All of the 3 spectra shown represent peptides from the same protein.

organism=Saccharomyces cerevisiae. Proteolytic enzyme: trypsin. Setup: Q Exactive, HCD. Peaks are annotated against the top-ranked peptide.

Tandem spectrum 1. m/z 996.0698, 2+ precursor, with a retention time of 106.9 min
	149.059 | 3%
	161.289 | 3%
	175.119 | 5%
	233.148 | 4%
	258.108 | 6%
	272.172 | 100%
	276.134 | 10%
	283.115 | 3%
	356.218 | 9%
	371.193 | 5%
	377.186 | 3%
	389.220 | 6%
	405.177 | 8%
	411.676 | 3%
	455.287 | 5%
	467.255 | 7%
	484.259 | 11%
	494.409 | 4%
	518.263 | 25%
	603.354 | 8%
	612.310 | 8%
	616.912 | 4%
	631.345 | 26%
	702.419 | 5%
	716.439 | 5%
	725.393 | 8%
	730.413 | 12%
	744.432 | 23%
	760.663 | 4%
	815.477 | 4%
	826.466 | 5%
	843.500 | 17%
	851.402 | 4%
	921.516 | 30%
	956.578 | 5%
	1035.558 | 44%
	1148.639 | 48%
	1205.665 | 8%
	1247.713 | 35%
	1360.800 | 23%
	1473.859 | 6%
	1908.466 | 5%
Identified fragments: 175.119 = y1; 258.108 = internal QE; 272.172 = y2; 276.134 = internal FQ; 356.218 = internal ELL; 371.193 = internal QEL; 389.220 = b3; 405.177 = internal FQE; 455.287 = internal ELLV; 484.259 = y4; 518.263 = b4; 603.354 = a5; 612.310 = y5; 631.345 = b5; 716.439 = a6; 725.393 = y6; 744.432 = b6; 826.466 = b7-NH3; 843.500 = b7; 921.516 = y8; 956.578 = b8; 1035.558 = y9; 1148.639 = y10; 1247.713 = y11; 1360.800 = y12; 1473.859 = y13
Sequence: IFQELLVINPVLQPDPR (99%)

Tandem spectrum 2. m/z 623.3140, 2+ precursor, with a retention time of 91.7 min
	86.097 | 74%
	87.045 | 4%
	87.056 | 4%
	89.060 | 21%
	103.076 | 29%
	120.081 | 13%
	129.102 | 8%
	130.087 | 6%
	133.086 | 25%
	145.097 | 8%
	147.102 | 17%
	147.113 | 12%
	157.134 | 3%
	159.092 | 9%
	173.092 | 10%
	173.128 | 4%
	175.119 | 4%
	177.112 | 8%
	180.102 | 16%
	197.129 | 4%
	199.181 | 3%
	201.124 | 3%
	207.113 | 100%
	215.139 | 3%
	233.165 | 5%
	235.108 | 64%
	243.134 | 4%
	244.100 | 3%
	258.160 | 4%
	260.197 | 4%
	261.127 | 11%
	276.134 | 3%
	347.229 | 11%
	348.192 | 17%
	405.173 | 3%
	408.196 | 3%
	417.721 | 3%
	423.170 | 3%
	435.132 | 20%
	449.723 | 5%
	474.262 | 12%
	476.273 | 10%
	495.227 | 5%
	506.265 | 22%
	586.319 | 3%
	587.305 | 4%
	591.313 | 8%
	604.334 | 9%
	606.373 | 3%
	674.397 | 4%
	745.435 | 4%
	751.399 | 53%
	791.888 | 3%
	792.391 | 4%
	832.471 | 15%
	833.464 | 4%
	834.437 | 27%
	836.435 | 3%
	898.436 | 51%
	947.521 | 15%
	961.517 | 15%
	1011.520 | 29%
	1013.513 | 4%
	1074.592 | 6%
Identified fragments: 86.097 = L/I immonium; 120.081 = F immonium; 129.102 = y1-H2O; 130.087 = y1-NH3; 147.113 = y1; 173.128 = internal SL-CO; 201.124 = internal SL; 207.113 = a2; 235.108 = b2; 260.197 = y2; 261.127 = internal IM[Oxidation]; 276.134 = internal FQ; 347.229 = y3; 348.192 = b3; 408.196 = internal FIM[Oxidation]; 417.721 = y7-CH4SO^2+; 423.170 = internal M[Oxidation]FQ; 449.723 = y7^2+; 474.262 = y8-CH4SO^2+; 476.273 = y4; 495.227 = b4; 506.265 = y8^2+; 586.319 = y5-H2O; 587.305 = y5-NH3; 591.313 = precursor-CH4SO^2+; 604.334 = y5; 751.399 = y6; 834.437 = y7-CH4SO; 898.436 = y7; 947.521 = y8-CH4SO; 1011.520 = y8
Sequence: SFIM[Oxidation]FQESLK (99%)

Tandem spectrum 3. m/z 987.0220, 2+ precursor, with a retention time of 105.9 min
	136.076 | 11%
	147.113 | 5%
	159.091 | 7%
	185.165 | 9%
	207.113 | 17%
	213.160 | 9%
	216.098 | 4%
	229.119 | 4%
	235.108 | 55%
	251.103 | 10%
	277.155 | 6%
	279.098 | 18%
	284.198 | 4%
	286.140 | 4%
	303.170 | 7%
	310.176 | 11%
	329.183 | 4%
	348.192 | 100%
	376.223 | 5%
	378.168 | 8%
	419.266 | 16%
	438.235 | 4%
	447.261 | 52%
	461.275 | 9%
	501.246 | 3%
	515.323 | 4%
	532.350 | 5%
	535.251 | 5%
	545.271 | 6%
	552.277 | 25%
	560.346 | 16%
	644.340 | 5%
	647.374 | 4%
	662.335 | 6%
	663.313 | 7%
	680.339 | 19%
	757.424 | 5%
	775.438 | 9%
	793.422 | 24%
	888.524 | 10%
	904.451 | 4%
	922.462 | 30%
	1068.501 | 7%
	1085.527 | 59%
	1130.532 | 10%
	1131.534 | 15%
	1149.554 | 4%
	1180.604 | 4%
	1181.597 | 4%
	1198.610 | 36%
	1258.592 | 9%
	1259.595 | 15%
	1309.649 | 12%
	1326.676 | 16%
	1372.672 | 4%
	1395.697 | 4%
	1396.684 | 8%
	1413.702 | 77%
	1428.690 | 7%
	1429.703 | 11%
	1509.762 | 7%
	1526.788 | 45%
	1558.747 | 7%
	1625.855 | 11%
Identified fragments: 136.076 = Y immonium; 147.113 = y1; 185.165 = internal LV-CO; 207.113 = a2; 213.160 = internal LV; 216.098 = internal SQ; 235.108 = b2; 277.155 = internal YL; 310.176 = y2; 329.183 = internal ISQ; 348.192 = b3; 376.223 = internal YLV; 419.266 = a4; 438.235 = y3; 447.261 = b4; 532.350 = a5; 535.251 = y4-NH3; 552.277 = y4; 560.346 = b5; 647.374 = b6; 663.313 = y5-NH3; 680.339 = y5; 757.424 = b7-H2O; 775.438 = b7; 793.422 = y6; 888.524 = b8; 904.451 = y7-H2O; 922.462 = y7; 1068.501 = y8-NH3; 1085.527 = y8; 1198.610 = y9; 1309.649 = y10-NH3; 1326.676 = y10; 1395.697 = y11-H2O; 1396.684 = y11-NH3; 1413.702 = y11; 1509.762 = y12-NH3; 1526.788 = y12; 1625.855 = y13
Sequence: AYLVISQLYELQNQYK (99%)

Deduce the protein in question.
RNA polymerase-associated protein CTR9 (CTR9, P89105).

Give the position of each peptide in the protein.
IFQELLVINPVLQPDPR (205-221), SFIMFQESLK (357-366), AYLVISQLYELQNQYK (464-479).

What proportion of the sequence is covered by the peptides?
In residues: 43 of 1077, or 4%.